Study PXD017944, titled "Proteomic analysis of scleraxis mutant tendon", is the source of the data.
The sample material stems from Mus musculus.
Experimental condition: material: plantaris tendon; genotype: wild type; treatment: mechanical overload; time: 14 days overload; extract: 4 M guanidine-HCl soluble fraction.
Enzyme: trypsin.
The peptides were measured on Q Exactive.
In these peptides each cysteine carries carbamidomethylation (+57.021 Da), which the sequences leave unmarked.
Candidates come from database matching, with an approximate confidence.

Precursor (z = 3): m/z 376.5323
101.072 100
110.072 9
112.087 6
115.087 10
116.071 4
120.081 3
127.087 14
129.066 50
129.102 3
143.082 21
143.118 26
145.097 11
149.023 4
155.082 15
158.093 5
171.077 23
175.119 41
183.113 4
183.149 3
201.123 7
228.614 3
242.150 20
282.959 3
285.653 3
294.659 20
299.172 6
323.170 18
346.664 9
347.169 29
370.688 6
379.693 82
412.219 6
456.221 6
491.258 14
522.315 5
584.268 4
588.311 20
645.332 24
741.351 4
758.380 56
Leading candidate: QPTVGGTGSAPR [75%]
Measured neutral mass: 1126.575 Da
Peaks accounted for: y1 (175.119); y6 (588.311); y6++ (294.659); y7 (645.332); y7++ (323.170); y1-NH3 (158.093); y6-H2O++ (285.653); y11-H2O++ (491.258); a1 (101.072); a3 (299.172); PTVGG internal (412.219); imm. R-NH3 (112.087)